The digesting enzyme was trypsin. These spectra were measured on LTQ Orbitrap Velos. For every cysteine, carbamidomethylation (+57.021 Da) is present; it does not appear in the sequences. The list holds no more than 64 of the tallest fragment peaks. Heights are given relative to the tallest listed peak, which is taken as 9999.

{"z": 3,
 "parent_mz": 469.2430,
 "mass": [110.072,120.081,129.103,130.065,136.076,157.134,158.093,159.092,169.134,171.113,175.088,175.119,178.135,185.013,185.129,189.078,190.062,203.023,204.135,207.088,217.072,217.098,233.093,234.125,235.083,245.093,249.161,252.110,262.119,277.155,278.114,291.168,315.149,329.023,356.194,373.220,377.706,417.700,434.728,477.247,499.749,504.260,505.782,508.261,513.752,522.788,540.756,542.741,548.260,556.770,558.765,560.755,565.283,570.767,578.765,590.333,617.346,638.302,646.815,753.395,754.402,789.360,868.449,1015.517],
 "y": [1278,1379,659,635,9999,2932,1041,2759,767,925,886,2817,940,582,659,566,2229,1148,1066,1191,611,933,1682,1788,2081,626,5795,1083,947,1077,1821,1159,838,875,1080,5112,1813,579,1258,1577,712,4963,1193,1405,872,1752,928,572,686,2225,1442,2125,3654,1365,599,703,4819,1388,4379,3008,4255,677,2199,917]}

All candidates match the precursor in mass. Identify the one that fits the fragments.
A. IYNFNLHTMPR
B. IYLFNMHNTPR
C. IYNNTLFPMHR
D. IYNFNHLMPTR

D fits best.

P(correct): 99%
Fragment annotation: 110.072 [immonium H]; 120.081 [immonium F]; 136.076 [immonium Y]; 158.093 [y1-NH3]; 175.119 [y1]; 234.125 [int(NF-CO)]; 249.161 [a2]; 252.110 [int(NH)]; 262.119 [int(NF)]; 277.155 [b2]; 278.114 [int(YN)]; 356.194 [y3-NH3]; 373.220 [y3]; 377.706 [y6(2+)]; 434.728 [y7(2+)]; 499.749 [y8-NH3(2+)]; 504.260 [y4]; 508.261 [y8(2+)]; 556.770 [b9-H2O(2+)]; 565.283 [y9(2+)]; 617.346 [y5]; 638.302 [y10-NH3(2+)]; 646.815 [y10(2+)]; 754.402 [y6]; 868.449 [y7]; 1015.517 [y8]